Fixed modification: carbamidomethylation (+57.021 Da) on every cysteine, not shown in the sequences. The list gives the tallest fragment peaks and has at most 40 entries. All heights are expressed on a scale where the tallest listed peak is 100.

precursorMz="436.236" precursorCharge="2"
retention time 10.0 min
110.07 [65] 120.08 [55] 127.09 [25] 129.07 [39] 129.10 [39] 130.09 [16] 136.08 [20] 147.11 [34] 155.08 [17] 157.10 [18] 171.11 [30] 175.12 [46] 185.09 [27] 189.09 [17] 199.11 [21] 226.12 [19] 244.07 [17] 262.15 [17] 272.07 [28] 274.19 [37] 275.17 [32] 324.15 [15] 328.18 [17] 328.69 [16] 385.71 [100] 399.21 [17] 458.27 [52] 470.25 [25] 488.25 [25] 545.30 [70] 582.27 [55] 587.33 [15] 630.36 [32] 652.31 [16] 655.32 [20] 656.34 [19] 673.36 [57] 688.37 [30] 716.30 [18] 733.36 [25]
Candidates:
* TPQSPVSR - confident
Elemental formula: C36H62N12O13 | Intensity explained: 35% | Backbone bonds with an ion: 6 of 7 | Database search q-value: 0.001 | Source protein: FH1/FH2 domain-containing protein 1 (Fhod1, Q6P9Q4) | Residues: 499-506 | Taxon: Mus musculus | Neutral mass: 870.457 Da
Interpreted peaks:
385.71: y7++
545.30: y5
673.36: y6
458.27: y4
175.12: y1
171.11: a2
199.11: b2
656.34: y6-NH3
262.15: y2
328.18: y6-H2O++

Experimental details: Organism(s): Mus musculus. Sample conditions: material: primary myoblasts; genotype: floxed control (Tnf flox); time: 2 days differentiation; extract: cytoplasmic protein fraction. The peptides result from digestion with trypsin. The mass spectrometer used was Orbitrap Exploris 480, with HCD as the fragmentation method.